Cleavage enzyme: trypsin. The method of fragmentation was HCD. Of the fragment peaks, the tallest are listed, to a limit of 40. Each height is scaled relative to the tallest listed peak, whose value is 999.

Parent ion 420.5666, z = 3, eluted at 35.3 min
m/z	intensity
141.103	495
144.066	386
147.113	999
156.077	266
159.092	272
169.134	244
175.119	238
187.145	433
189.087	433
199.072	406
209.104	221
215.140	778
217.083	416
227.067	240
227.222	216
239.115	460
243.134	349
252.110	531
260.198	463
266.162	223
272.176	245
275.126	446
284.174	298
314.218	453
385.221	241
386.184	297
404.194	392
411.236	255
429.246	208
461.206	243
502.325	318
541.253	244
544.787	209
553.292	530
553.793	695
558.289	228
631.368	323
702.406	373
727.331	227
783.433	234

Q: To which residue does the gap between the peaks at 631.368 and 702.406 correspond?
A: Subtraction gives 71.038, which matches the residue mass of alanine (A) (71.037).

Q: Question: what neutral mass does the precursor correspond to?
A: 1258.678 Da, calculated as (m/z − 1.00728) × 3.

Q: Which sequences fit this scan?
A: KVNSEAEEILK
Chance of being right: 99%
Lower-ranked matches: nothing close

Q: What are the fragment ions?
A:
- y1, 147.113
- y3++, 187.145
- y2, 260.198
- a3, 314.218
- b4-H2O, 411.236
- b4, 429.246
- y4, 502.325
- b5, 558.289
- y5, 631.368
- y6, 702.406

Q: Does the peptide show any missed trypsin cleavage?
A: 1 missed: after K1.

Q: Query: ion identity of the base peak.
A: Peak at m/z 147.113, assigned y1: the last residue (K), charge 1+.

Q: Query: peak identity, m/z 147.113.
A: The ion observed at m/z 147.113 is y1. It represents the last residue (K), charge 1+.